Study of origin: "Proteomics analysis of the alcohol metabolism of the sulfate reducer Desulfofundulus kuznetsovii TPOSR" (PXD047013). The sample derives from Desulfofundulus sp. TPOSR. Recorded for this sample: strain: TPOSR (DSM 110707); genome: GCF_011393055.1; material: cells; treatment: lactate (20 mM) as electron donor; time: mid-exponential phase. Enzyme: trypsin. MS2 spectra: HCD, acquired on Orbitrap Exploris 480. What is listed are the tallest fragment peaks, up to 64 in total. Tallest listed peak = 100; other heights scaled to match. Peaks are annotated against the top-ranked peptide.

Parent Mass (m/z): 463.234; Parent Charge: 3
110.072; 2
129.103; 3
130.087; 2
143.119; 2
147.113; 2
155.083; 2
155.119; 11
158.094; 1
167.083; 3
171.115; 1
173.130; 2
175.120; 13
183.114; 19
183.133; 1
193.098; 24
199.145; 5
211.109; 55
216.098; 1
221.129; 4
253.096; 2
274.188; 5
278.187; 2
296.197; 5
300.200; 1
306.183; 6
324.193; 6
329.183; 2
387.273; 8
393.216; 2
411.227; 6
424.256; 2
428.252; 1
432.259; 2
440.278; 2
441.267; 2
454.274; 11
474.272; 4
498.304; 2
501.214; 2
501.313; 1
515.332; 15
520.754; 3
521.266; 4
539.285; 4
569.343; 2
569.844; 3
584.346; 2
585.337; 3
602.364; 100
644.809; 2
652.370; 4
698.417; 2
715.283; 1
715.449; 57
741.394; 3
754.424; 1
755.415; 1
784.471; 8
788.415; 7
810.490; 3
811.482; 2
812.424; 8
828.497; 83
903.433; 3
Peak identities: 175.120 is y1 +R, 274.188 is y2 +V, 387.273 is y3 +L, 501.313 is y4 +N, 788.415 is y6 +P[Oxidation]C[Propionamide], 903.433 is y7 +D, 520.754 is y8(2+) +H, 644.809 is y10(2+) +TF, 501.214 is b8(2+), 158.094 is y1-NH3, 183.114 is b2-H2O, 173.130 is a2, 110.072 is Imm-H
Proposed peptide: VTFHDP[Oxidation]C[Propionamide]NLVR, probability 40%
Observed mass: 1386.680 Da